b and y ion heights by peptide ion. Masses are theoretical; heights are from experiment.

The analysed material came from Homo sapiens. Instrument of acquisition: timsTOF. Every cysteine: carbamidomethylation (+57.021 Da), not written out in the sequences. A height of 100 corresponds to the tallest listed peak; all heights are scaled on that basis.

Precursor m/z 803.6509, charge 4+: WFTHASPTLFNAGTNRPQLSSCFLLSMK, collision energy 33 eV
464.719 43 b8++
521.261 100 b9++
572.262 28 b4
643.299 33 b5
651.817 49 b11++
687.336 43 b12++
715.846 28 b13++
730.331 47 b6
827.383 7 b7
840.932 53 y14++
919.966 36 y16++
928.431 21 b8
955.485 62 y17++
1012.506 49 y18++
1013.998 48 b18++
1041.515 55 b9
1157.572 6 b21++

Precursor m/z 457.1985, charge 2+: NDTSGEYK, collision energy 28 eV
230.077 79 b2
310.176 100 y2
331.125 53 b3
439.219 63 y3
496.240 39 y4
583.272 87 y5
684.320 53 y6
799.347 44 y7

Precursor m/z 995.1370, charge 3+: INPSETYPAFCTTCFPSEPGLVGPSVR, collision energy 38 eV
325.187 56 b3
441.264 40 y9++
515.294 48 y5
541.262 35 b5
597.828 63 y12++
614.362 6 y6
642.309 25 b6
671.362 45 y13++
727.446 44 y7
784.468 43 y8
805.373 16 b7
852.425 44 y16++
881.520 48 y9
932.440 60 y17++
973.463 16 b9
1090.019 40 y20++
1120.531 28 b10
1194.648 30 y12
1280.562 100 b11

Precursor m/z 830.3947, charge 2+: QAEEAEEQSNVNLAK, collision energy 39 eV
218.150 88 y2
445.277 88 y4
458.188 38 b4
529.225 33 b5
544.345 36 y5
658.268 38 b6
658.388 34 y6
745.420 42 y7
787.310 26 b7
873.479 60 y8
1002.521 100 y9
1131.564 24 y10
1202.601 51 y11
1215.512 71 b11

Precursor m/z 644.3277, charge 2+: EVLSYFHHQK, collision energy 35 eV
229.118 68 b2
275.171 63 y2
342.202 43 b3
412.230 90 y3
549.289 50 y4
592.298 92 b5
696.358 85 y5
739.366 54 b6
859.421 59 y6
876.425 35 b7
946.453 94 y7
1013.484 55 b8
1059.537 100 y8
1158.605 44 y9

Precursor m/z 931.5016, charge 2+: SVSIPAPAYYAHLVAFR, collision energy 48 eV
187.108 75 b2
274.140 100 b3
393.224 17 y3
492.293 35 y4
555.314 76 b6
605.377 42 y5
652.366 52 b7
742.436 47 y6
813.473 54 y7
976.536 58 y8
1120.567 11 b11
1139.600 18 y9
1210.637 63 y10
1307.690 32 y11
1475.779 38 y13

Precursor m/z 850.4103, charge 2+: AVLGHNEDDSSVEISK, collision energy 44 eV
284.197 79 b3
575.340 65 y5
721.363 48 b7
836.390 25 b8
951.417 18 b9
1125.481 20 b11
1222.543 100 y11
1353.592 69 b13

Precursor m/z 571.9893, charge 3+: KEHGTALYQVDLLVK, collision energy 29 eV
395.204 69 b3
450.732 79 b8++
472.349 31 y4
514.762 97 b9++
553.273 69 b5
587.376 74 y5
621.809 44 b11++
624.310 100 b6
678.351 74 b12++
686.445 55 y6
734.893 19 b13++
737.394 89 b7
814.503 76 y7
900.457 24 b8
977.567 65 y8
1028.516 44 b9

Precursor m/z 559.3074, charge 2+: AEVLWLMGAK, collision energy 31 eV
275.171 70 y3
300.155 80 b3
406.212 100 y4
413.239 21 b4
519.296 98 y5
705.375 96 y6
712.403 42 b6
818.459 96 y7
843.443 49 b7
917.528 42 y8
1046.570 59 y9

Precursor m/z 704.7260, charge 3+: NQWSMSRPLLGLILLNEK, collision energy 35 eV
276.155 67 y2
445.701 47 b7++
503.282 32 y4
516.220 32 b4
616.366 43 y5
733.459 85 y13++
798.979 37 y14++
842.495 100 y15++
842.535 39 y7
890.394 22 b7
935.535 68 y16++
1012.640 16 y9